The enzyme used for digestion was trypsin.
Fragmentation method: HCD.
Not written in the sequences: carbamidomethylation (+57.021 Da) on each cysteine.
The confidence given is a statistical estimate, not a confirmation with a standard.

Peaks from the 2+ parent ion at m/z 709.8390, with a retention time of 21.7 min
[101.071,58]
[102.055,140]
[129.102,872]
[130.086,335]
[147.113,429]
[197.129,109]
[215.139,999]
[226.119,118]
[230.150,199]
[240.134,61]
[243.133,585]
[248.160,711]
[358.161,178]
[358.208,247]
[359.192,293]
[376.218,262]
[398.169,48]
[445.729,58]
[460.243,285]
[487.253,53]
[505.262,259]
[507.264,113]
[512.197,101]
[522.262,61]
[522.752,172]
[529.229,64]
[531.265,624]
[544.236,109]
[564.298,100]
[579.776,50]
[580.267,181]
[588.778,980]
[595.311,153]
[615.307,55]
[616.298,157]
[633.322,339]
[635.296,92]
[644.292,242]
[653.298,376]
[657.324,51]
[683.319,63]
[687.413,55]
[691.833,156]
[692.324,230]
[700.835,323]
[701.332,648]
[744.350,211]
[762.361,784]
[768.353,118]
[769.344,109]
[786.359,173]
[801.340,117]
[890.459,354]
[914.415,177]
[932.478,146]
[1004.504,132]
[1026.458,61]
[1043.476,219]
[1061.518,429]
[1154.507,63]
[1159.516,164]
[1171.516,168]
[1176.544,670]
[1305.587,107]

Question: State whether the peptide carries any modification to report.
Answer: Nope.

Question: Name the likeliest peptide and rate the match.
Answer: LEDGNKEQEQTK (99%)

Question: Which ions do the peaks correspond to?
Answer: 101.071 Q immonium; 102.055 E immonium; 129.102 y1-18; 130.086 y1-17; 147.113 y1; 215.139 a2; 230.150 y2-18; 243.133 b2; 248.160 y2; 358.161 b3; 358.208 y3-18; 359.192 y3-17; 376.218 y3; 445.729 y7^2+; 487.253 y4-18; 505.262 y4; 512.197 b5-17; 522.262 y9-18^2+; 522.752 y9-17^2+; 529.229 b5; 531.265 y9^2+; 579.776 y10-18^2+; 580.267 y10-17^2+; 588.778 y10^2+; 615.307 y5-18; 616.298 y5-17; 633.322 y5; 644.292 y11-18^2+; 653.298 y11^2+; 657.324 b6; 700.835 prec-18^2+; 701.332 prec-17^2+; 744.350 y6-18; 762.361 y6; 768.353 b7-18; 769.344 b7-17; 786.359 b7; 890.459 y7; 914.415 b8; 1004.504 y8; 1043.476 b9; 1061.518 y9; 1154.507 b10-17; 1159.516 y10-17; 1171.516 b10; 1176.544 y10; 1305.587 y11

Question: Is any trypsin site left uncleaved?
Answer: 1 altogether: after K6.

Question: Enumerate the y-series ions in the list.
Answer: y1, y2, y3, y4, y5, y6, y7, y8, y9, y10 and y11.

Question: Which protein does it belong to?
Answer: Golgin subfamily A member 4 (GOLGA4, Q13439), residues 892 to 903.

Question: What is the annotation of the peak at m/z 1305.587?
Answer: The ion y11 accounts for m/z 1305.587: the last 11 residues (EDGNKEQEQTK), charge 1+.